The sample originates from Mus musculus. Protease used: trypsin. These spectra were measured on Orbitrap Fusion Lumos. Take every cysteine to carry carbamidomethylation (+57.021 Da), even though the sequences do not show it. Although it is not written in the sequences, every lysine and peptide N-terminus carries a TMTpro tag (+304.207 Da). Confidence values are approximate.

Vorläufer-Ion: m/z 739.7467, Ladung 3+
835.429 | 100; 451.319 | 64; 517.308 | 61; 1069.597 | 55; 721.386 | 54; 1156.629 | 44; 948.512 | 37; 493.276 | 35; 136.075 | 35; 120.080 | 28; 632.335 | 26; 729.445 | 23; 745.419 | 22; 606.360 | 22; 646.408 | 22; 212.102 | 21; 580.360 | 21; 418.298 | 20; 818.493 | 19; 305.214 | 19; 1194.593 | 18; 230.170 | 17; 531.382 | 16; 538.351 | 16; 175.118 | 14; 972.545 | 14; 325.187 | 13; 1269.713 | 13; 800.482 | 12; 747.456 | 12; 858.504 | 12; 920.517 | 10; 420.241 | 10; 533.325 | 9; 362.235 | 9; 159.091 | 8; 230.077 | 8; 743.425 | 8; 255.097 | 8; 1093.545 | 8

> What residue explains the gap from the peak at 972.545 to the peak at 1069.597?
The gap is 97.052, which matches proline (P), residue mass 97.053.

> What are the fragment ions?
y1 = 175.118, int PN = 212.102, int DN = 230.077, intact tag = 305.214, int PNL = 325.187, b1 = 362.235, b2 = 493.276, y5 = 517.308, b3 = 606.360, y6 = 632.335, b4 = 721.386, y7 = 745.419, b5 = 835.429, y8 = 858.504, a6 = 920.517, b6 = 948.512, y9 = 972.545, y10 = 1069.597, y11 = 1156.629, y12 = 1269.713

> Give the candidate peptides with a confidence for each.
GMIDNLLSPNLIDGALTR [0.99]